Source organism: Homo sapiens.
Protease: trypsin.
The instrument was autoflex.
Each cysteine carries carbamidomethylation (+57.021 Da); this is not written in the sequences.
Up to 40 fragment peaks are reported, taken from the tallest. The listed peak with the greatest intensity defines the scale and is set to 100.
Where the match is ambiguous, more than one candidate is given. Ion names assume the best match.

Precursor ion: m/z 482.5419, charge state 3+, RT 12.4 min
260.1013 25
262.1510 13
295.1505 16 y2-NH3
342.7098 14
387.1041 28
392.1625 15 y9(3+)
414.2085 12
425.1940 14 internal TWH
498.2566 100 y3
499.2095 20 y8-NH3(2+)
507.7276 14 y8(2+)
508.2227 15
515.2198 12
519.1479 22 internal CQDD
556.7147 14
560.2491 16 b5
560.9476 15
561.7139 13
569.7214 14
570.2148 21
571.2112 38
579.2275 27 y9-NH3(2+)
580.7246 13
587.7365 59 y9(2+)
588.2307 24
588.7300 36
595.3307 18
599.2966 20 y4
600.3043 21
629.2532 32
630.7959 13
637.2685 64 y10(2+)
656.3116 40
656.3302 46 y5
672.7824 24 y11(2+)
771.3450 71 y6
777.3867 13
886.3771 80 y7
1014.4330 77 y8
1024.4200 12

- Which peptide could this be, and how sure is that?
  1) TAVCQDDGTWHR (confident)